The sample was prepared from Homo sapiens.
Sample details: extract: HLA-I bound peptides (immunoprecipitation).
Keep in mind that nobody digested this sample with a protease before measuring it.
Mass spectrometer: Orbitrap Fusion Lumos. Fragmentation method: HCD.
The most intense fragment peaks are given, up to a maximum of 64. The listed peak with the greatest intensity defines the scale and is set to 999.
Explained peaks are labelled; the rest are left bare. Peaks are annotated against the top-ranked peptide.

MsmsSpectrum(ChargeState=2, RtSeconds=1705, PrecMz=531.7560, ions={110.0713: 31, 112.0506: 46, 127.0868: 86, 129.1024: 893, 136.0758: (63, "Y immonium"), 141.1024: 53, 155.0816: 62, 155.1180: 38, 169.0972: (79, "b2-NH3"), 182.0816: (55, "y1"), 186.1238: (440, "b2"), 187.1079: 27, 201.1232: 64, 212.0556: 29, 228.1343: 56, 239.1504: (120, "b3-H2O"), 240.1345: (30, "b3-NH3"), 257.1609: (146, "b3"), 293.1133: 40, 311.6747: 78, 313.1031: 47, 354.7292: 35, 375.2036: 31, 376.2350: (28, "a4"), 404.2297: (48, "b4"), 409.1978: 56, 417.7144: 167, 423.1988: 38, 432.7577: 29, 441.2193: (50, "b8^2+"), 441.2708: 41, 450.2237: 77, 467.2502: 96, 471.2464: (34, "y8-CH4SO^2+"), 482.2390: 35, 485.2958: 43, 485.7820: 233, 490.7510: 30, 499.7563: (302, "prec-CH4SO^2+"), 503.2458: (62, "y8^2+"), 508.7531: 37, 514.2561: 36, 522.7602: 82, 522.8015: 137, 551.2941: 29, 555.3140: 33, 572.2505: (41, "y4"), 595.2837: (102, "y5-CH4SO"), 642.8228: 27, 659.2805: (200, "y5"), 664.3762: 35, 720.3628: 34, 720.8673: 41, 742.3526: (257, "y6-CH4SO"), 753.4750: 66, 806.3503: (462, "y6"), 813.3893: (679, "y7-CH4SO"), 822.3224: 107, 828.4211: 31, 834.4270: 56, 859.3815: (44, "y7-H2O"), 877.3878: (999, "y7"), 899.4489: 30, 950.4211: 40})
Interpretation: GKAFSRM[+15.9949]SY (99%)
Elemental formula: C46H71N13O14S; Theoretical neutral mass: 1061.4964 Da; Mass error: +1.0 ppm; Intensity explained: 56%; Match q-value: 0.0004; Protein: Zinc finger protein 12 (ZNF12, P17014)